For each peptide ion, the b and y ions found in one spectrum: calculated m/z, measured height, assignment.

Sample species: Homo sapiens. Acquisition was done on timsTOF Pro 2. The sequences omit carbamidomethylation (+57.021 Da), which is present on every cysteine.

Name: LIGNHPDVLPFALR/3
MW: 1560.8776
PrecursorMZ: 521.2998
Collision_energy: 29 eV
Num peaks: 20
288.203 21 y2
302.184 38 y5++
359.240 76 y3
374.193 30 b7++
423.727 21 b8++
480.269 39 b9++
506.309 36 y4
514.300 22 y9++
535.299 27 b5
582.830 29 y10++
603.361 89 y5
668.362 56 y12++
716.445 30 y6
724.904 100 y13++
747.378 24 b7
815.514 21 y7
846.447 31 b8
930.541 21 y8
959.531 22 b9
1027.594 35 y9

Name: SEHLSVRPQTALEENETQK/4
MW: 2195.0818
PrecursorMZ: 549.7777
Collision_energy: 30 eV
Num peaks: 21
275.171 29 y2
310.156 50 y5++
327.166 52 b6++
354.141 100 b3
376.219 31 y3
439.199 41 y7++
467.225 26 b4
505.262 24 y4
517.773 41 b9++
554.257 37 b5
568.296 42 b10++
581.783 42 y10++
603.815 91 b11++
619.305 41 y5
660.357 35 b12++
724.878 33 b13++
748.347 44 y6
809.426 7 b7
877.390 14 y7
990.474 28 y8
1034.538 27 b9

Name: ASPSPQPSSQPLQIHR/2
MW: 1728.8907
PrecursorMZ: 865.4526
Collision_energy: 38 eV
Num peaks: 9
312.178 57 y2
343.161 61 b4
425.262 100 y3
568.273 98 b6
665.325 64 b7
752.357 23 b8
763.457 25 y6
891.516 48 y7
1162.633 68 y10

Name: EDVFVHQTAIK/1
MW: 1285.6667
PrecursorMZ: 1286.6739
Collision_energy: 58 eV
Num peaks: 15
245.077 58 b2
344.145 34 b3
432.282 39 y4
491.214 9 b4
560.340 10 y5
590.282 31 b5
697.399 100 y6
727.341 32 b6
796.468 30 y7
855.400 97 b7
943.536 25 y8
956.447 22 b8
1027.484 30 b9
1042.604 12 y9
1140.568 33 b10